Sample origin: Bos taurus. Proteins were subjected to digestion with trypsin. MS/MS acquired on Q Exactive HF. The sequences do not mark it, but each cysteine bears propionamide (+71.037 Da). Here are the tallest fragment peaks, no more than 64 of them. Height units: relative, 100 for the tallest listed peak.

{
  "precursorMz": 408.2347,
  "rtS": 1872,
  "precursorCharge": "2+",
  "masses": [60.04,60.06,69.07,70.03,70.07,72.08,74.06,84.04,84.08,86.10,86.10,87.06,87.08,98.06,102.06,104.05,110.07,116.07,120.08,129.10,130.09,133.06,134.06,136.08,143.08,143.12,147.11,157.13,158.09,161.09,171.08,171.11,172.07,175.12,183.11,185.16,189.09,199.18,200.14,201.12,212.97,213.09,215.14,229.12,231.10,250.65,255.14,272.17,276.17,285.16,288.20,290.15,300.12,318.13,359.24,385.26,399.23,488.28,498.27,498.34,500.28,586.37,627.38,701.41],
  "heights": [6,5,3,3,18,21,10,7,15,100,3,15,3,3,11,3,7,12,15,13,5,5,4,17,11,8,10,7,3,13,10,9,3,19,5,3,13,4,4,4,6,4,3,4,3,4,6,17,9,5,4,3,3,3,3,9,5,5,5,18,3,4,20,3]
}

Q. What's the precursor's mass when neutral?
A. Multiplying (m/z − 1.00728) by 2 gives a neutral mass of 814.455 Da.

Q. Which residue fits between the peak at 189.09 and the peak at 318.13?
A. Gap 129.04: glutamate (E), residue mass 129.04.

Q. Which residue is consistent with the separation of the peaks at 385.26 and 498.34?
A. The step is 113.08; leucine or isoleucine (L/I) has residue mass 113.08 and matches it.

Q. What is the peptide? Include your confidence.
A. STELIPR
Posterior probability: 99%

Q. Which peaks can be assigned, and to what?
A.
  175.12 y1
  272.17 y2
  385.26 y3
  498.34 y4
  627.38 y5
  189.09 b2
  318.13 b3
  158.09 y1-NH3
  255.14 y2-NH3
  171.08 b2-H2O
  300.12 b3-H2O
  60.04 a1
  161.09 a2
  399.23 precursor-H2O^2
  213.09 internal TE-H2O
  231.10 internal TE
  70.07 Imm-P
  74.06 Imm-T
  84.04 Imm-E-H2O
  86.10 Imm-L/I
  102.06 Imm-E

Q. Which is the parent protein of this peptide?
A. Protein O-GlcNAcase (OGA, E1BQ16), residues 300 to 306.

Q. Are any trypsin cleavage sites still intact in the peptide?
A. No missed cleavages.

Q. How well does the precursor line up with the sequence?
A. The mass error is 0.0 ppm, as the calculated m/z is 408.2347.